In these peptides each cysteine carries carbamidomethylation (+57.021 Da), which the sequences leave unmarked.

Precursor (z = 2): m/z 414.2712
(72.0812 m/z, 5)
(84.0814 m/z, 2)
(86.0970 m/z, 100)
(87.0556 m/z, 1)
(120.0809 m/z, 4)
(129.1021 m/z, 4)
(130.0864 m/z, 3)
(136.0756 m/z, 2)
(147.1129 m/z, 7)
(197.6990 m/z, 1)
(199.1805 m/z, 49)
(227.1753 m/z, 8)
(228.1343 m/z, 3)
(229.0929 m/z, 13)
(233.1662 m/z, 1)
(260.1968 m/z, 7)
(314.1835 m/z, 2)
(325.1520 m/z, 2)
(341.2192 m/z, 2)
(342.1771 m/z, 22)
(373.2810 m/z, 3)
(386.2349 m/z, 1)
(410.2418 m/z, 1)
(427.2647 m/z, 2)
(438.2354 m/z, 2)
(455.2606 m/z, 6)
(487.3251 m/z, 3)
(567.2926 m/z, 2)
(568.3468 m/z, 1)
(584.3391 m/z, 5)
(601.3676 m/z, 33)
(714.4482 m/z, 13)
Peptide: LLNNLLK
Probability correct: 0.99
Mods: none | Chemical formula: C38H70N10O10 | Theoretical neutral mass: 826.5276 Da | Mass error: +0.3 ppm | Share of listed intensity explained: 93% | Bonds covered: 6 of 6 | Source protein: Beta-glucosidase cel3A (SMACR_04515, A0A8S8ZR20) | Position in protein: 276-282 | Taxon: Sordaria macrospora | Precursor neutral mass: 826.528 Da | Residues the ladder does not order: none
Peaks accounted for:
147.11	y1 +K
260.20	y2 +L
373.28	y3 +L
487.33	y4 +N
601.37	y5 +N
714.45	y6 +L
227.18	b2 +LL
341.22	b3 +N
455.26	b4 +N
568.35	b5 +L
129.10	y1-H2O
130.09	y1-NH3
584.34	y5-NH3
438.24	b4-NH3
199.18	a2
427.26	a4
228.13	int. LN
229.09	int. NN
342.18	int. LNN
84.08	imm(K-NH3)
86.10	imm(L/I)
87.06	imm(N)

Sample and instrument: organism=Sordaria macrospora. Experimental condition: strain: R19027 (wild type); genotype: wild type; genome: PRJNA391581; material: mycelium; time: 7 days; medium: BMM liquid medium; method: trypsin digestion, pH 8. Peptides were produced with trypsin as the protease.